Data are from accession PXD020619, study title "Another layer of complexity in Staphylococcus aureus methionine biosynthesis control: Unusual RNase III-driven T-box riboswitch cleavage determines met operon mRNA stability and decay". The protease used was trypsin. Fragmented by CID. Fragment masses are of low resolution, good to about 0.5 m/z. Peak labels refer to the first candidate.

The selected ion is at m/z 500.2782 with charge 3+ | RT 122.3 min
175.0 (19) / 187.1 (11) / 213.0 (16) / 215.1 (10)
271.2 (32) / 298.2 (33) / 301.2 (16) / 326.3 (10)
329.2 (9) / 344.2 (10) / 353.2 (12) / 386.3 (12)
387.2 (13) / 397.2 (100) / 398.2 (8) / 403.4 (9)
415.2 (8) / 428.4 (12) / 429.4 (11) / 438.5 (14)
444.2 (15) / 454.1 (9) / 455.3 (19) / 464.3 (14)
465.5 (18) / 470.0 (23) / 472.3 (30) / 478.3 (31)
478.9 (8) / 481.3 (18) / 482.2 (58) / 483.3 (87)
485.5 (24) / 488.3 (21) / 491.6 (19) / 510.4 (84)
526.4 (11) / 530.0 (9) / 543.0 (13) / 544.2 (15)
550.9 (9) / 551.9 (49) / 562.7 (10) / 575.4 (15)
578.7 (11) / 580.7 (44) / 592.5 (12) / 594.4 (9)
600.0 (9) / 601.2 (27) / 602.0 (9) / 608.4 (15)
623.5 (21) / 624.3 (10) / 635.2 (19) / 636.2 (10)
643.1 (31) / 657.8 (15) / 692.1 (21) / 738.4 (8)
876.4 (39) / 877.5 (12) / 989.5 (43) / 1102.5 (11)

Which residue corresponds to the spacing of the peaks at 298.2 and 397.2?
Gap: 99.0 | Match: valine (V) | Residue mass: 99.1

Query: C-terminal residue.
Arginine, R.

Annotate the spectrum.
y2 +IR[+10.0083]	298.2
y3 +V	397.2
y4 +L	510.4
y5 +L	623.5
y6 +D	738.4
y8(2+) +GC[+57.0215]	478.3
y11(2+) +ESI	643.1
b2 +TL	215.1
b3 +E	344.2
b5 +SI	544.2
b6(2+) +G	301.2
b8 +C[+57.0215]D	876.4
b9 +L	989.5
b10 +L	1102.5
b10(2+)	551.9
b12(2+) +VI	657.8
b11-H2O(2+)	592.5
a2	187.1
b6 or b11(2+)	601.2
y3 13C	398.2
y5 13C	624.3
b8 13C	877.5

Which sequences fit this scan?
TLESIGC[+57.0215]DLLVIR[+10.0083] [very high]

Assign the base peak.
Ion y3 is the peak at m/z 397.2: the last 3 residues (VIR), charge 1+.

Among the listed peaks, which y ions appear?
y2, y3, y4, y5, y6, y8 and y11.

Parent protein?
Aspartate carbamoyltransferase catalytic subunit (pyrB, A6QGA1), residues 88 to 100.

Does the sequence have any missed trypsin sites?
None present.